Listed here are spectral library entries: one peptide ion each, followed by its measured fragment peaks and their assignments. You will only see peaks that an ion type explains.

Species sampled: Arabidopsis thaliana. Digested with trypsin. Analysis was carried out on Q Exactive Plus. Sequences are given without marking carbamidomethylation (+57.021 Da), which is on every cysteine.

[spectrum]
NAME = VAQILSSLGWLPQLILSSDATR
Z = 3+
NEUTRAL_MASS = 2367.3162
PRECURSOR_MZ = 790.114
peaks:
101.071;34 "imm(Q)"
159.092;50 "imm(W)"
171.112;14 "b2+"
173.127;6 "int LS-CO"
175.119;20 "y1+"
200.101;6 "int AQ"
201.122;9 "int LS"
226.118;99 "int PQ"
227.173;8 "int IL"
242.150;7 "int QI"
244.106;7 "int GW"
299.170;54 "b3+"
313.186;14 "int AQI"
339.203;66 "int LPQ"
347.206;30 "y3+"
412.250;29 "b4+"
525.335;19 "b5+"
549.264;31 "y5+"
600.825;7 "y11++"
636.299;73 "y6+"
681.388;6 "b7-H2O+"
749.373;100 "y7+"
794.470;6 "b8-H2O+"
862.460;65 "y8+"
869.494;8 "b9+"
975.538;38 "y9+"
1200.667;87 "y11+"
P(correct): 0.99

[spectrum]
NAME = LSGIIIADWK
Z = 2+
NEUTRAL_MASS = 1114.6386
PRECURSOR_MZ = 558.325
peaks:
129.102;100 "y1-H2O+"
130.086;33 "y1-NH3+"
147.111;64 "y1+"
173.126;53 "a2+"
201.121;53 "b2+"
240.131;42 "b3-H2O+"
258.145;33 "b3+"
333.191;52 "y2+"
519.250;26 "y4+"
632.337;41 "y5+"
745.412;53 "y6+"
915.533;33 "y8+"
1002.576;25 "y9+"
P(correct): 0.99